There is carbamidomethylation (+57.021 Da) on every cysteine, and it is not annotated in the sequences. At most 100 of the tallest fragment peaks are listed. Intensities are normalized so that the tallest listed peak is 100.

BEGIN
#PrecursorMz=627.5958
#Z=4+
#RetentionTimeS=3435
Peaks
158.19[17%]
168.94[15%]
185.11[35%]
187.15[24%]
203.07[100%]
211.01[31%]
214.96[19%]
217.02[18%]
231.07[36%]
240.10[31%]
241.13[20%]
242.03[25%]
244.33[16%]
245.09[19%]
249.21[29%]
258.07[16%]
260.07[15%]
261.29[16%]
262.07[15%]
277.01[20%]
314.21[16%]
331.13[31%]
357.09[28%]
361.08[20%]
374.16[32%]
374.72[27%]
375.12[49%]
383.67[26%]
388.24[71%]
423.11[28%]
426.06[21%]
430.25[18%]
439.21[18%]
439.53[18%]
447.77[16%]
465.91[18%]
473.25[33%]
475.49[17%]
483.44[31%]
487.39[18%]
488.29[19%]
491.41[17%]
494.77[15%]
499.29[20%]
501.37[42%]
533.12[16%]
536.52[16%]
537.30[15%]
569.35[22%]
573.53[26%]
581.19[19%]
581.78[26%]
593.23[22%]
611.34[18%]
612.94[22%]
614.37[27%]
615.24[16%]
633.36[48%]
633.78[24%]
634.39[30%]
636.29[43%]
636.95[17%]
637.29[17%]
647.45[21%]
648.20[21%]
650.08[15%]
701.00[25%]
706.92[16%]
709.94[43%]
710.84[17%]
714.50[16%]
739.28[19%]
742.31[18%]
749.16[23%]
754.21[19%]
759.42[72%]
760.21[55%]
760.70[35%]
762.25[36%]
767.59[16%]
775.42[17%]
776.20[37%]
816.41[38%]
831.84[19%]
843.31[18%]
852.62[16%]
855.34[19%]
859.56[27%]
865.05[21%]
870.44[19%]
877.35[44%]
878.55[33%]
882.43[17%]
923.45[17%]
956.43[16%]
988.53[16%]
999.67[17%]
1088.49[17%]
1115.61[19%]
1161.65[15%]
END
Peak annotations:
- 331.13: y3
- 388.24: y4
- 501.37: y5
- 614.37: y6
- 742.31: y7
- 870.44: y8
- 1161.65: y10
- 709.94: y12++
- 759.42: y13++
- 816.41: y14++
- 231.07: b2
- 488.29: b4
- 375.12: b6++
- 877.35: b7
- 439.21: b7++
- 203.07: a2
Interpretation: TETRFNQLVEQYKQKLLGPSK 99%
Mods: none; Elemental formula: C112H183N31O34; Intensity explained: 26%; Protein: RNA-binding protein 28 (RBM28, Q9NW13); Protein positions: 726-746; Precursor neutral mass: 2506.354 Da; Residues the ladder does not order: T1-E2, T3-R4, F5-N6, E10-Q11, Y12-K13, P19-K21

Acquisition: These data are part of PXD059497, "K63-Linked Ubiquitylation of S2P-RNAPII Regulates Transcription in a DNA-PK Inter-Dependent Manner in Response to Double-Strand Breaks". The sample analysed here came from Homo sapiens. The digestion used trypsin. Spectra were acquired by HCD fragmentation; the instrument was Orbitrap Fusion Lumos. The fragment scans are low resolution (about ±0.5 m/z).